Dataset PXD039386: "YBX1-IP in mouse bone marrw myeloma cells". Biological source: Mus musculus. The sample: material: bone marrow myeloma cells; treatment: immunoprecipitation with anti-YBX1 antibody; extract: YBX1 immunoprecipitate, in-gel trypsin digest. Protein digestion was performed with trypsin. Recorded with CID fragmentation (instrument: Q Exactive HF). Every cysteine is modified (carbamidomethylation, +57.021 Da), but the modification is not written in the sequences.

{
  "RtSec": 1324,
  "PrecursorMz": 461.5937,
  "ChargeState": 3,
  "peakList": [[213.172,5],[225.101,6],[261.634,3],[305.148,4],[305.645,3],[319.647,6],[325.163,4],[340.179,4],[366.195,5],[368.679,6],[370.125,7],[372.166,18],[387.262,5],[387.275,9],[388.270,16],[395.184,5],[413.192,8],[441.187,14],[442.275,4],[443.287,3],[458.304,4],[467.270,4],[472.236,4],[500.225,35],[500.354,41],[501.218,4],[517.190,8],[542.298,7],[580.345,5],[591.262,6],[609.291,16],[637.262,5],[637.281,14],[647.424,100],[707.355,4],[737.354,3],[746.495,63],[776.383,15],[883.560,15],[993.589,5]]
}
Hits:
1. SHFQHVFIIVR (confidence 0.99)
Modifications: none
Chemical formula: C66H99N19O14
Calculated mass: 1381.7619 Da
Mass error: -1.9 ppm
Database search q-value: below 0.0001
Protein match: Signal-induced proliferation-associated 1-like protein 3 (Sipa1l3, G3X9J0)
Protein's organism: Mus musculus
Observed mass: 1381.759 Da
Ion assignments: 225.101 [b2], 368.679 [b6^2+], 372.166 [b3], 387.275 [y3], 413.192 [int. HFQ], 442.275 [y7^2+], 500.225 [b4], 500.354 [y4], 609.291 [a5], 637.281 [b5], 647.424 [y5], 746.495 [y6], 883.560 [y7]